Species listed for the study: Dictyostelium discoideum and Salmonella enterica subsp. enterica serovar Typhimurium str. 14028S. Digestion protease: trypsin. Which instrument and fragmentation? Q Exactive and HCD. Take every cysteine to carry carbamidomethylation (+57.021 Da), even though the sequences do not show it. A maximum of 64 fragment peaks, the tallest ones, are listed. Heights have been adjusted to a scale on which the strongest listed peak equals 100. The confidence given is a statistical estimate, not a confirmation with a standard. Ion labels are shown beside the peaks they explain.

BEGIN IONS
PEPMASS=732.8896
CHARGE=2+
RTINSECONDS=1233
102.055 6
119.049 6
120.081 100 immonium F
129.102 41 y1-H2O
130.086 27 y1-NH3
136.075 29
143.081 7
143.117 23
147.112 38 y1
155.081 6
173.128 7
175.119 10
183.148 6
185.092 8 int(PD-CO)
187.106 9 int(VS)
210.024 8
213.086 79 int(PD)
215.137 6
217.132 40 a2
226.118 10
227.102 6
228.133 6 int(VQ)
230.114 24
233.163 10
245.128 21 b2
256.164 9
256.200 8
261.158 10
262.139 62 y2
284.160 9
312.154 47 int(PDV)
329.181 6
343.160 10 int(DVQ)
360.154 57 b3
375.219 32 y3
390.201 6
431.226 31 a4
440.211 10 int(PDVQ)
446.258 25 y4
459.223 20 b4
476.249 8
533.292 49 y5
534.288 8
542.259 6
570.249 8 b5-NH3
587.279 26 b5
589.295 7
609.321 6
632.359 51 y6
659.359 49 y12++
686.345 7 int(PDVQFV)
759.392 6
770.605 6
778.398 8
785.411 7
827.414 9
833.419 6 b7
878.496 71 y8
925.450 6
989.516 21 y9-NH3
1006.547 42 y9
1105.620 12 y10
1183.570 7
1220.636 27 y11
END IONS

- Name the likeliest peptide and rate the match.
  FPDVQFVVSAIDK [almost certain, 99%]

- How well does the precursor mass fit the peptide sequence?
  Taking 732.8903 as the calculated m/z, the error equals -0.9 ppm.

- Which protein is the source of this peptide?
  Uridine-cytidine kinase A (udkA, Q55EL3, Dictyostelium discoideum), residues 464 to 476.